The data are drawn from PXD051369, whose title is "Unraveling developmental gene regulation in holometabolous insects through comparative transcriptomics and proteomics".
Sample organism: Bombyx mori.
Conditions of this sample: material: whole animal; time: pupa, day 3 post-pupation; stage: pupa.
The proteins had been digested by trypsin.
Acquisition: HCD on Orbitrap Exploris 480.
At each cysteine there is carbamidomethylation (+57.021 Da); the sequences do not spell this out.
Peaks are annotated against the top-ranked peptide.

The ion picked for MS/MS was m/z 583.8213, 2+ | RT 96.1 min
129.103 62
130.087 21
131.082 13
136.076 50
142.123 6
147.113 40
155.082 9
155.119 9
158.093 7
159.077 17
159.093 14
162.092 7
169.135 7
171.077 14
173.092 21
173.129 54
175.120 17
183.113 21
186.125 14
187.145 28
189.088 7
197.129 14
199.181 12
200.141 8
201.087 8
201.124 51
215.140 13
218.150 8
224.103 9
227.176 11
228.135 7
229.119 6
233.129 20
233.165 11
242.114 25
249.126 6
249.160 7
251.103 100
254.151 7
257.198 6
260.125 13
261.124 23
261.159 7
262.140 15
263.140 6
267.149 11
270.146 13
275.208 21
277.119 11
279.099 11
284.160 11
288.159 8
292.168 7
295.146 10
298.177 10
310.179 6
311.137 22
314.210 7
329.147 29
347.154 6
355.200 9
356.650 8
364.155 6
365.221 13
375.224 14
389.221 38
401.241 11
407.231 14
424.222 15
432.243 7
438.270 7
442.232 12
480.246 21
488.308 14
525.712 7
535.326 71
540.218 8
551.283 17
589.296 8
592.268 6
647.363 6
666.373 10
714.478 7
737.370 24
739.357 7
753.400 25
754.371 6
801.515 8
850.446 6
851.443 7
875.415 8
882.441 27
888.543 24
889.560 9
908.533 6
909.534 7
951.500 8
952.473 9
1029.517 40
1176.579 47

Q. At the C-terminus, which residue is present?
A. Lysine, K.

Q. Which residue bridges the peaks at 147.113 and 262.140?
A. Taking the difference yields 115.027, in agreement with aspartate (D), residue mass 115.027.

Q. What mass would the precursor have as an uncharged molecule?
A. 1165.628 Da, from (m/z − 1.00728) × 2.

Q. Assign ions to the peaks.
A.
147.113 y(1)
262.140 y(2)
375.224 y(3)
488.308 y(4)
714.478 y(6)
801.515 y(7)
888.543 y(8)
279.099 b(2)
129.103 y(1)-H2O
130.087 y(1)-NH3
251.103 a(2)
136.076 Imm-Y

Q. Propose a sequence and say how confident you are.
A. DYSSLIILDK - 0.99

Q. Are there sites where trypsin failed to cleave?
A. There are none.

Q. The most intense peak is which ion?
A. The ion a(2) accounts for m/z 251.103: the first 2 residues (DY), charge 1+, minus CO.